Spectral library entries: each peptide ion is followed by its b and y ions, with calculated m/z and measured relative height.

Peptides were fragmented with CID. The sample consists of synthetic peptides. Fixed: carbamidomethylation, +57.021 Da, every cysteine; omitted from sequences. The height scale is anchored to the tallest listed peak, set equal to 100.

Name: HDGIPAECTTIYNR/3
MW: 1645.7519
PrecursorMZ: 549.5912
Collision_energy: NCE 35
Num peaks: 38
175.119 3 y1
212.103 1 b4^2
253.093 1 b2
260.629 4 b5^2
283.158 2 y4^2
289.162 9 y2
296.148 3 b6^2
310.115 1 b3
333.682 7 y5^2
360.669 5 b7^2
384.206 6 y6^2
423.199 13 b4
440.685 10 b8^2
452.225 100 y3
464.221 19 y7^2
491.208 26 b9^2
520.251 3 b5
528.743 18 y8^2
541.732 50 b10^2
564.261 1 y9^2
565.309 36 y4
591.289 8 b6
598.274 76 b11^2
612.788 4 y10^2
666.357 25 y5
669.330 6 y11^2
679.806 24 b12^2
697.840 1 y12^2
720.331 12 b7
736.827 12 b13^2
755.354 2 y13^2
767.405 16 y6
880.362 7 b8
927.435 5 y7
981.409 4 b9
1056.478 1 y8
1082.457 2 b10
1195.541 1 b11

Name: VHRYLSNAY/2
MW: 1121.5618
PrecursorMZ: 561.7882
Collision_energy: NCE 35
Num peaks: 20
182.081 2 y1
237.135 7 b2
253.118 3 y2
278.653 1 b4^2
335.195 1 b5^2
367.161 1 y3
393.236 5 b3
443.725 1 y7^2
454.193 6 y4
471.251 100 b8^2
512.254 13 y8^2
556.299 1 b4
567.277 1 y5
669.383 21 b5
730.341 2 y6
756.415 3 b6
870.458 6 b7
886.442 13 y7
941.495 5 b8
1023.501 1 y8

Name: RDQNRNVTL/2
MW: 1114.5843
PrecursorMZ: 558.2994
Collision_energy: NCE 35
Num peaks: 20
233.150 20 y2
272.135 98 b2
301.685 1 y5^2
332.218 1 y3
335.673 27 b5^2
358.706 1 y6^2
392.694 37 b6^2
400.194 9 b3
422.735 1 y7^2
442.228 25 b7^2
446.261 1 y4
480.249 10 y8^2
514.237 12 b4
602.362 5 y5
670.338 6 b5
716.405 8 y6
784.381 1 b6
844.464 100 y7
959.490 13 y8
984.497 1 b8

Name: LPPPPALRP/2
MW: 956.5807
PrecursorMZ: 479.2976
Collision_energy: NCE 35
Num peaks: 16
211.144 18 b2
272.172 1 y2
277.176 7 y5^2
308.197 7 b3
325.703 8 y6^2
374.229 100 y7^2
405.250 7 b4
422.756 52 y8^2
456.293 23 y4
502.302 1 b5
553.346 2 y5
650.398 10 y6
686.424 2 b7
747.451 65 y7
842.525 6 b8
844.504 1 y8

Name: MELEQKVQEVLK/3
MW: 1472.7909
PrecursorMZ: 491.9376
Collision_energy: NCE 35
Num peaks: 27
147.113 1 y1
260.197 1 y2
261.090 25 b2
358.221 2 y6^2
359.265 2 y3
374.174 5 b3
380.189 1 b6^2
422.269 3 y7^2
429.723 1 b7^2
486.298 9 y8^2
488.308 1 y4
503.217 2 b4
550.819 16 y9^2
558.274 1 b9^2
607.361 100 y10^2
607.808 88 b10^2
616.366 5 y5
631.276 1 b5
671.882 77 y11^2
715.435 2 y6
759.371 2 b6
843.530 1 y7
858.439 1 b7
971.588 1 y8
986.498 1 b8
1115.540 1 b9
1214.609 1 b10

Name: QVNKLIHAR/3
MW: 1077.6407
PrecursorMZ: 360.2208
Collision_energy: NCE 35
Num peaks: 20
175.119 4 y1
192.111 9 y3^2
228.134 1 b2
246.156 6 y2
248.653 2 y4^2
292.182 1 b5^2
305.195 7 y5^2
342.177 3 b3
348.724 13 b6^2
369.243 5 y6^2
383.215 19 y3
417.253 3 b7^2
426.264 17 y7^2
470.272 100 b4
475.798 2 y8^2
496.299 5 y4
583.356 2 b5
609.383 1 y5
696.440 1 b6
737.478 1 y6

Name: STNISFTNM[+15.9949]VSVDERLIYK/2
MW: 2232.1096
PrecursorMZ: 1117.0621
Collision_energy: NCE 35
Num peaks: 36
416.214 9 b4
423.260 3 y3
536.344 10 y4
611.346 2 y10^2
650.314 6 b6
692.445 29 y5
741.885 3 y12^2
751.362 14 b7
792.409 22 y13^2
821.488 100 y6
849.394 13 b15^2
865.405 13 b8
865.943 13 y14^2
905.936 15 b16^2
909.459 32 y15^2
936.515 43 y7
962.478 11 b17^2
966.001 16 y16^2
1012.440 22 b9
1023.022 36 y17^2
1035.583 32 y8
1044.009 31 b18^2
1073.546 84 y18^2
1122.615 24 y9
1221.684 28 y10
1297.609 12 b12
1368.719 10 y11
1412.636 14 b13
1482.762 21 y12
1541.679 5 b14
1583.810 24 y13
1697.780 10 b15
1730.878 17 y14
1810.864 7 b16
1817.910 10 y15
1923.948 51 b17

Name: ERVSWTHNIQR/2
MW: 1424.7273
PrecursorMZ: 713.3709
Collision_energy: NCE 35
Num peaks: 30
286.151 6 b2
303.178 2 y2
329.669 1 b5^2
334.185 1 y5^2
380.193 1 b6^2
384.709 1 y6^2
385.219 2 b3
416.262 2 y3
448.722 3 b7^2
472.251 2 b4
477.749 1 y7^2
505.744 16 b8^2
521.265 3 y8^2
530.305 7 y4
562.286 7 b9^2
570.799 4 y9^2
626.315 5 b10^2
648.850 100 y10^2
658.331 4 b5
667.363 13 y5
759.378 3 b6
768.411 14 y6
896.437 6 b7
954.490 6 y7
1010.480 4 b8
1041.522 12 y8
1123.564 8 b9
1140.591 17 y9
1251.623 14 b10
1296.692 1 y10

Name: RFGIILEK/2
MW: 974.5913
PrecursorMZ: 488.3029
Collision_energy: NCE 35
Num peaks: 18
147.113 1 y1
276.155 22 y2
294.187 1 b5^2
304.177 1 b2
308.207 1 y5^2
350.729 13 b6^2
361.198 1 b3
389.239 1 y3
410.252 1 y7^2
415.250 1 b7^2
474.282 2 b4
502.324 1 y4
587.366 1 b5
615.408 1 y5
672.429 1 y6
700.450 100 b6
819.497 1 y7
829.493 1 b7

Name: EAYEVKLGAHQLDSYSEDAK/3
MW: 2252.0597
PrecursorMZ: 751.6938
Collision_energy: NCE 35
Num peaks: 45
218.150 7 y2
275.129 1 y5^2
333.177 6 y3
364.150 3 b3
400.177 3 y7^2
417.224 1 b7^2
462.219 3 y4
493.193 6 b4
514.233 5 y9^2
549.251 19 y5
549.783 6 b10^2
592.261 9 b5
613.812 19 b11^2
646.791 14 y11^2
670.354 6 b12^2
710.821 15 y13^2
712.315 9 y6
720.356 7 b6
727.867 18 b13^2
767.363 29 y14^2
771.383 3 b14^2
799.347 30 y7
831.410 66 y15^2
833.440 5 b7
852.915 4 b15^2
880.944 53 y16^2
890.462 3 b8
896.431 4 b16^2
914.374 51 y8
945.466 36 y17^2
961.499 16 b9
1018.466 76 b18^2
1027.458 100 y9
1053.984 5 b19^2
1062.516 5 y19^2
1098.558 8 b10
1155.516 16 y10
1226.616 1 b11
1292.575 1 y11
1339.700 1 b12
1363.612 1 y12
1420.634 1 y13
1454.727 1 b13
1533.718 1 y14
1661.813 1 y15

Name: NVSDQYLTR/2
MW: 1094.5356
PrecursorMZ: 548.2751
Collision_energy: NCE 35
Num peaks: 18
175.119 2 y1
214.119 23 b2
276.167 9 y2
301.151 4 b3
340.690 1 y5^2
389.251 6 y3
398.203 1 y6^2
416.178 2 b4
441.719 1 y7^2
491.254 7 y8^2
552.314 5 y4
680.373 6 y5
707.299 3 b6
795.400 13 y6
820.384 5 b7
882.432 100 y7
921.431 2 b8
981.500 1 y8

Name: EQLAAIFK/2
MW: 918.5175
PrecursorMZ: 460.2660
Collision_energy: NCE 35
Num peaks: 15
147.113 4 y1
258.108 4 b2
275.173 1 y5^2
294.181 55 y2
331.715 5 y6^2
371.193 2 b3
407.265 100 y3
442.230 13 b4
478.302 100 y4
513.267 1 b5
549.340 65 y5
626.351 1 b6
662.424 47 y6
773.419 1 b7
790.482 1 y7

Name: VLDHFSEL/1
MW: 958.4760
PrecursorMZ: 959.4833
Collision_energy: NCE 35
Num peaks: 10
328.187 1 b3
348.177 2 y3
465.246 20 b4
495.245 3 y4
612.314 73 b5
632.304 24 y5
699.346 33 b6
747.331 26 y6
828.389 100 b7
860.415 3 y7

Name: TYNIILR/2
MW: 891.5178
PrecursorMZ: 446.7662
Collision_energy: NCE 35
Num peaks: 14
175.119 4 y1
257.689 1 y4^2
265.118 30 b2
288.203 7 y2
314.711 1 y5^2
379.161 8 b3
396.242 2 y6^2
401.287 26 y3
492.245 11 b4
514.371 16 y4
605.329 4 b5
628.414 100 y5
718.413 3 b6
791.477 2 y6